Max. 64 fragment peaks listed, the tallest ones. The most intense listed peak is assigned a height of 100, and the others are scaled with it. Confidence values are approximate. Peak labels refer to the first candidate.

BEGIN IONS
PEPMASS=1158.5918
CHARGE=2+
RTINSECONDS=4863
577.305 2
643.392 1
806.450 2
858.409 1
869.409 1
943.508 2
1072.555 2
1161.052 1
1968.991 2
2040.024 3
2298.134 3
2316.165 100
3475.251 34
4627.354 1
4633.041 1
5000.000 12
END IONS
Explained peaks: 577.305 b5 | 643.392 y5 | 806.450 y6 | 869.409 b7 | 943.508 y7 | 1072.555 y8 | 1968.991 y15 | 2040.024 y16 | 2316.165 p
Top hit: YLATQYEYVIEHYQNIIR
Assignment confidence: good, 90%
Next best: none found
Mods: none | Precursor error: +4.5 ppm | Intensity explained: 68% | Bonds covered: 8 of 17 | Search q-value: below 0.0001 | Observed mass: 2315.169 Da

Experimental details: The material is from Adineta vaga. Recorded for this sample: material: whole animal soluble protein extract. The digestion used trypsin. Instrument = timsTOF Pro.